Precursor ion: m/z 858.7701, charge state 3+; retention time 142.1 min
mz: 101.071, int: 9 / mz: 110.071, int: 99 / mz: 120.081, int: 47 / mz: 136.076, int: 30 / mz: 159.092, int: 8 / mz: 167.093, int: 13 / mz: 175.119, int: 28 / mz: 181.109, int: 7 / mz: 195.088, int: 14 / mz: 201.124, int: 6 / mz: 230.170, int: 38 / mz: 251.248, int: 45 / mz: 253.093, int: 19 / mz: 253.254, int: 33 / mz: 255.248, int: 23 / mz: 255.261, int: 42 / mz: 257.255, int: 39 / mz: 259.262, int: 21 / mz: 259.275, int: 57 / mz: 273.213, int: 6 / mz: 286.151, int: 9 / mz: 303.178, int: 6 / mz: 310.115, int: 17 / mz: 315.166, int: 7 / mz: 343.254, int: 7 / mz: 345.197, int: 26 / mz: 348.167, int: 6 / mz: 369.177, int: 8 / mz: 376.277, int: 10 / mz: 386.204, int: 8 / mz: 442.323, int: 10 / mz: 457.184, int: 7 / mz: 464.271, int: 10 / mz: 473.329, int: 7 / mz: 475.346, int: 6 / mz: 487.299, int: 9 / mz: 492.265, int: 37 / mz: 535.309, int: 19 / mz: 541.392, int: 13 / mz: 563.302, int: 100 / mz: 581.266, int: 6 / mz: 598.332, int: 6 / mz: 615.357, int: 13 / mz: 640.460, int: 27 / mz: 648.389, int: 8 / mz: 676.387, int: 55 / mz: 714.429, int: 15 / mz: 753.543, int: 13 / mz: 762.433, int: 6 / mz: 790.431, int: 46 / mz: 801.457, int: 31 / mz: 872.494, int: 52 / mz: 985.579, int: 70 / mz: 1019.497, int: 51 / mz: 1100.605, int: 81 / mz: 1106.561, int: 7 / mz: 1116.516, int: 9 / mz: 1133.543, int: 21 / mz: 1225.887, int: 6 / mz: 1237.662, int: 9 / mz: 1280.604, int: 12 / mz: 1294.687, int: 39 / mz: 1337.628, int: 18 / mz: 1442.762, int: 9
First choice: (tmt)-DFALNNDNFGHDLASVQALQR, probability 0.99
Modifications: a TMT 6/10/11-plex tag on the N-terminus
Molecular formula: C109[13C]4H173N32[15N]O36
Calculated mass: 2573.2826 Da
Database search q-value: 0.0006
Species: Mytilus galloprovincialis
Observed mass: 2573.288 Da
Order not fixed by the main ion series: N6-D7, A18-L19
Fragment matches:
mz: 101.071, int: 9 imm(Q) / mz: 110.071, int: 99 imm(H) / mz: 120.081, int: 47 imm(F) / mz: 136.076, int: 30 ? / mz: 159.092, int: 8 ? / mz: 167.093, int: 13 int GH-CO / mz: 175.119, int: 28 y_1 / mz: 181.109, int: 7 ? / mz: 195.088, int: 14 int GH / mz: 201.124, int: 6 ? / mz: 230.170, int: 38 intact tag / mz: 251.248, int: 45 ? / mz: 253.093, int: 19 int HD / mz: 253.254, int: 33 ? / mz: 255.248, int: 23 ? / mz: 255.261, int: 42 ? / mz: 257.255, int: 39 ? / mz: 259.262, int: 21 ? / mz: 259.275, int: 57 ? / mz: 273.213, int: 6 ? / mz: 286.151, int: 9 y_2-NH3 / mz: 303.178, int: 6 y_2 / mz: 310.115, int: 17 int GHD / mz: 315.166, int: 7 int SVQ / mz: 343.254, int: 7 ? / mz: 345.197, int: 26 b_1 / mz: 348.167, int: 6 ? / mz: 369.177, int: 8 ? / mz: 376.277, int: 10 ? / mz: 386.204, int: 8 int ASVQ / mz: 442.323, int: 10 ? / mz: 457.184, int: 7 int FGHD / mz: 464.271, int: 10 a_2 / mz: 473.329, int: 7 ? / mz: 475.346, int: 6 ? / mz: 487.299, int: 9 y_4 / mz: 492.265, int: 37 b_2 / mz: 535.309, int: 19 a_3 / mz: 541.392, int: 13 ? / mz: 563.302, int: 100 b_3 / mz: 581.266, int: 6 ? / mz: 598.332, int: 6 y_5-NH3 / mz: 615.357, int: 13 y_5 / mz: 640.460, int: 27 ? / mz: 648.389, int: 8 a_4 / mz: 676.387, int: 55 b_4 / mz: 714.429, int: 15 y_6 / mz: 753.543, int: 13 ? / mz: 762.433, int: 6 a_5 / mz: 790.431, int: 46 b_5 / mz: 801.457, int: 31 y_7 / mz: 872.494, int: 52 y_8 / mz: 985.579, int: 70 y_9 / mz: 1019.497, int: 51 b_7 / mz: 1100.605, int: 81 y_10 / mz: 1106.561, int: 7 ? / mz: 1116.516, int: 9 b_8-NH3 / mz: 1133.543, int: 21 b_8 / mz: 1225.887, int: 6 ? / mz: 1237.662, int: 9 y_11 / mz: 1280.604, int: 12 b_9 / mz: 1294.687, int: 39 y_12 / mz: 1337.628, int: 18 b_10 / mz: 1442.762, int: 9 ?

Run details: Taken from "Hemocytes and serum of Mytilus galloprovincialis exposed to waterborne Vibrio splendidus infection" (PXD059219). The specimen is from Mytilus galloprovincialis. Mediterranean mussels were challenged with waterborne Vibrio splendidus for 24 hours and hemolymph proteomes were compared with unchallenged controls. Hemocytes and serum were analysed separately, each as a TMT 10-plex of 5 control and 5 infected pools, fractionated into 8 high-pH fractions. Conditions of this sample: run type: fraction series; material: hemocytes; tmt mix: 5 control and 5 Vibrio splendidus infected pools; fraction: high pH fraction 5. Proteins were digested with trypsin. The mass spectrometer used for acquisition was LTQ Orbitrap Elite.